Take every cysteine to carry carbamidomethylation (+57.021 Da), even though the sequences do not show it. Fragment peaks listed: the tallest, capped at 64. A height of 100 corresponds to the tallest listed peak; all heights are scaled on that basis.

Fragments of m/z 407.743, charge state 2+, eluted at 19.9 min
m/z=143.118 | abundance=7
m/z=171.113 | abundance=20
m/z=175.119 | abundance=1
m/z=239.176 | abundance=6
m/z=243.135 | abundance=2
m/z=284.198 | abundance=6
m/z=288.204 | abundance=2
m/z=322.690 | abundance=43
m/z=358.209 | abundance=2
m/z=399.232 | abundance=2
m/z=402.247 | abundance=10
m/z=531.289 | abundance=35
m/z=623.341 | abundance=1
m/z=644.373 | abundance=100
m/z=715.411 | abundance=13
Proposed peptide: VAIENLR
Confidence in the match: tentative, 50%
Alternatives: VALENIR (tentative, 50%)
I/L variants: identical fragment masses.
Precursor neutral mass: 813.471 Da
Peak identities under the best match: 143.118: a2+ | 171.113: b2+ | 175.119: y1+ | 243.135: IE internal | 284.198: b3+ | 288.204: y2+ | 322.690: y5++ | 358.209: y6++ | 399.232: prec-NH3++ | 402.247: y3+ | 531.289: y4+ | 623.341: b6-NH3+ | 644.373: y5+ | 715.411: y6+

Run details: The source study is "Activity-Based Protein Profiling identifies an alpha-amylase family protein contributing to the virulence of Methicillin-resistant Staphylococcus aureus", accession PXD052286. Species: Staphylococcus aureus. Experimental condition: strain: USA300 JE2; material: cells; medium: tryptic soy agar with 100 mM MgCl2; time: 24 h growth; extract: streptavidin enrichment of probe-labelled proteins. Protease used: trypsin. How were the spectra acquired? On LTQ Orbitrap, using CID.